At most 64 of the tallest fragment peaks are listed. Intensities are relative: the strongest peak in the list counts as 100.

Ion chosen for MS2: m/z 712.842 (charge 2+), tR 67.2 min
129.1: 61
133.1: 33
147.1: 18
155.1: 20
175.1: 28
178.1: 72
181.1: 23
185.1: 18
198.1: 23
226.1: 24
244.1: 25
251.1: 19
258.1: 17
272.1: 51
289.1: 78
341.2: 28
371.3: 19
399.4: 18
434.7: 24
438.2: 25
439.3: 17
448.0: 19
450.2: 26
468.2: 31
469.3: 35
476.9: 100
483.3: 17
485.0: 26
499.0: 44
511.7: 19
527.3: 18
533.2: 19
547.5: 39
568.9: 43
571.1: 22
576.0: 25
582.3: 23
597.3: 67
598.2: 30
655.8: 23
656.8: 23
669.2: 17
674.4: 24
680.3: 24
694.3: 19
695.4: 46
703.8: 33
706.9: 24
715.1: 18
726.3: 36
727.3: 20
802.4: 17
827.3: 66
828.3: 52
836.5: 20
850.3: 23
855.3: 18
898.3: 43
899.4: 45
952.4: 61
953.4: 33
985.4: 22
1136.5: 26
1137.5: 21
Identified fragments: 476.9 y8^2, 289.1 b2, 952.4 y8, 272.1 y2, 695.4 y6, 568.9 y10^2, 133.1 a1, 703.8 p-H2O^2, 953.4 y8 iso1, 468.2 y4, 175.1 y1, 1136.5 y10, 450.2 y4-H2O, 582.3 y5, 1137.5 y10 iso1, 371.3 y3, 855.3 y7
Interpretation: C(cam)QPSPC(cam)LNPVPR
Est. probability: 0.99
Formula: C59H97N19O18S2; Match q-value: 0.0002; From protein: Kielin/chordin-like protein (Kcp, Q3U492); Position in protein: 231-242; Measured neutral mass: 1423.669 Da; Residues whose order the peaks leave open: C1-Q2, P3-S4

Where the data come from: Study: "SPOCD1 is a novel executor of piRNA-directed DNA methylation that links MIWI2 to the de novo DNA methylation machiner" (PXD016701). Taxonomy: Mus musculus. The sample: material: foetal testis; time: embryonic day 16.5; genotype: Spocd1 HA-tagged (Spocd1HA/+); treatment: benzonase; extract: anti-HA immunoprecipitation. Digestion protease: trypsin. MS2 spectra: HCD, acquired on Orbitrap Fusion Lumos. Fragment m/z values are accurate only to about 0.5.